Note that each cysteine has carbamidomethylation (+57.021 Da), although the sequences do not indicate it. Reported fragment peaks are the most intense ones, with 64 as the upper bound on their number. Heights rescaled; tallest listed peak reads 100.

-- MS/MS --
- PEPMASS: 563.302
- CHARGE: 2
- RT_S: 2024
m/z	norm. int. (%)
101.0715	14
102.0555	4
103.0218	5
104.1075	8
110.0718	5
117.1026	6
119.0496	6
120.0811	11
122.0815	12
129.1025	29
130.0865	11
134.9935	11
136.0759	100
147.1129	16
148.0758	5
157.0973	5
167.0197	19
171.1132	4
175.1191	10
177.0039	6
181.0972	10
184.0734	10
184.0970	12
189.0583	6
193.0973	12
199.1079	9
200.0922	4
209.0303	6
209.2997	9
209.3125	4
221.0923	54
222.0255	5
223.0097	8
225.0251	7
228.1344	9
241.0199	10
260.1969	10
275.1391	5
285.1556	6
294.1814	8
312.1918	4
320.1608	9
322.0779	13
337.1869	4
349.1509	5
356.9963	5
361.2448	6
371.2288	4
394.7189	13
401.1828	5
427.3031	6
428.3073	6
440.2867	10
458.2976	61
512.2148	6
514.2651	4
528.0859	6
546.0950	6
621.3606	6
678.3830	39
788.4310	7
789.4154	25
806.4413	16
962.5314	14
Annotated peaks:
m/z 147.1129: y1 +K
m/z 260.1969: y2 +I
m/z 361.2448: y3 +T
m/z 458.2976: y4 +P
m/z 621.3606: y5 +Y
m/z 678.3830: y6 +G
m/z 806.4413: y7 +Q
m/z 962.5314: y9 +GV
m/z 221.0923: b2 +YG
m/z 320.1608: b3 +V
m/z 129.1025: y1-H2O
m/z 130.0865: y1-NH3
m/z 440.2867: y4-H2O
m/z 788.4310: y7-H2O
m/z 789.4154: y7-NH3
m/z 394.7189: y7-H2O++
m/z 193.0973: a2
m/z 157.0973: int. GV
m/z 171.1132: int. PT-CO
m/z 181.0972: int. PT-H2O
m/z 199.1079: int. PT
m/z 228.1344: int. VQ
m/z 285.1556: int. GVQ
m/z 294.1814: int. PTI-H2O
m/z 312.1918: int. PTI
m/z 349.1509: int. QGY
m/z 101.0715: imm Q
m/z 136.0759: imm Y
Possible identities: {"YGVQGYPTIK": "99%"}
PTMs: none | Elemental formula: C53H80N12O15 | Observed mass: 1124.589 Da | Stretches of unproven order: none

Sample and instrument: Organism: Macrostomum lignano. Experimental condition: strain: DV1. Cleavage enzyme: trypsin. For these measurements the instrument was Q Exactive and fragmentation was done by HCD.